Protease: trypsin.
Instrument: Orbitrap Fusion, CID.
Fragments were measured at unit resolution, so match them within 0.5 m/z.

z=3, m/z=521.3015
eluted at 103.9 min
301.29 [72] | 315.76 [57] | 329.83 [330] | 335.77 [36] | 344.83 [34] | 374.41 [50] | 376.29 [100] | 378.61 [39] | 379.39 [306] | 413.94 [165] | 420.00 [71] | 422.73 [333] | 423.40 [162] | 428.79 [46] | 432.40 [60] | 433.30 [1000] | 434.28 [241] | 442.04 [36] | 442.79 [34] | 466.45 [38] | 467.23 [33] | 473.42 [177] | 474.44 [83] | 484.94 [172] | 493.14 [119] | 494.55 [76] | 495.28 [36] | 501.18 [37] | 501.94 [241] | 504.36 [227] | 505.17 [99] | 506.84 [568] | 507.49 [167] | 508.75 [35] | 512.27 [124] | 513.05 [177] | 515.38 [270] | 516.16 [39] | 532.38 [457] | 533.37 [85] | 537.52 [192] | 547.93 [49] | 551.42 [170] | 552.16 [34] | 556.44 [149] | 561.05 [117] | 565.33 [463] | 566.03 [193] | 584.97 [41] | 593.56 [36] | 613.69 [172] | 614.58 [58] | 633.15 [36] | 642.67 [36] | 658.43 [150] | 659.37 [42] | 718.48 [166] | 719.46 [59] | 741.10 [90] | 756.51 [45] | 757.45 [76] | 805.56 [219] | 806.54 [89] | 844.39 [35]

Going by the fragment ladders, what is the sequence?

Precursor m/z = 521.3015, charge = 3+, neutral mass = 1560.883 Da.

y ladder from the C-terminus, baseline water + proton = 19.018:
y1 376.29: +357.27 = K(+229.16)
y2 433.30: +57.01 = G
y3 532.38: +99.08 = V
y4 718.48: +186.10 = W
y5 805.56: +87.08 = S
How far from the last y ion to MH+? 756.33 = a gap, not read here

b series, reading in from the N-terminus, initial value a proton (1.007):
b? 658.43: +657.42 = a gap that fits A + K(+229.16), after taking off the terminal +229.16 (order open)
b? 757.45: +99.02 = V
b? 844.39: +86.94 = S

Sequence with mass gaps: [657.42]VSWVGK(tmt).

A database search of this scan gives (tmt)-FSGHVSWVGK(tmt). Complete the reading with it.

657.42 = (tmt)-FSGH (calculated 657.344)
The peptide's calculated mass is 1560.882 Da.

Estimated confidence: 0.99
Marked peaks:
329.83 b4^2
376.29 y1
379.39 b5^2
413.94 b6-18^2
422.73 b6^2
433.30 y2
434.28 y2 M+1
506.84 b7-18^2
532.38 y3
533.37 y3 M+1
556.44 b8-18^2
565.33 b8^2
593.56 y9^2
658.43 b4
659.37 b4 M+1
718.48 y4
719.46 y4 M+1
757.45 b5
805.56 y5
806.54 y5 M+1
844.39 b6